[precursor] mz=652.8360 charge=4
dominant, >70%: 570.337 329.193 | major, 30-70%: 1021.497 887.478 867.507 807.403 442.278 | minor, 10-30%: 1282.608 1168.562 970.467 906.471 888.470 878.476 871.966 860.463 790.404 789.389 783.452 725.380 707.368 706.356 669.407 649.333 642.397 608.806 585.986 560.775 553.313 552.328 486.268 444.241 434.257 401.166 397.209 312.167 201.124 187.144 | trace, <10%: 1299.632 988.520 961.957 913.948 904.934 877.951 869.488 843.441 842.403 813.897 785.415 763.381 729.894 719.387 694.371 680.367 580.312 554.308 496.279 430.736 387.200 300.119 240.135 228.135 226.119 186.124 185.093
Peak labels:
| m/z | ion |
|---|---|
| 570.337 | y5 |
| 329.193 | y3 |
| 442.278 | y4 |
| 1021.497 | b9 |
| 807.403 | b7 |
| 486.268 | b4 |
| 878.476 | a8 |
| 669.407 | y6 |
| 553.313 | y5-NH3 |
| 649.333 | b5 |
| 706.356 | b6 |
| 789.389 | b7-H2O |
| 906.471 | b8 |
| 1282.608 | b11 |
| 312.167 | y3-NH3 |
| 783.452 | y7 |
| 1168.562 | b10 |
| 201.124 | int TV |
| 387.200 | b3 |
| 785.415 | y15-NH3 2+ |
| 228.135 | int VQ |
Possible sequences:
1. RTEVYGTVDFNKTNGAANVQLPGR via the M+1 peak [90%]
Formula: C112H179N35O37; Theoretical neutral mass: 2606.3201 Da

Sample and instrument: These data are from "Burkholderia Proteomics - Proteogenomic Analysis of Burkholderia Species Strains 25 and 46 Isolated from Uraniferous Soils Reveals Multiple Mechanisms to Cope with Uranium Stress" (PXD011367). The analysed material came from Burkholderia sp. H5.7(2011). Sample conditions: strain: SRS-46; genome: SAMN08567954; material: cells; treatment: untreated (no uranium); dose: 0 µM uranium; time: 1 day; medium: 4 M medium with 0.04% yeast extract. The enzyme used for digestion was trypsin. Instrument used: Q Exactive.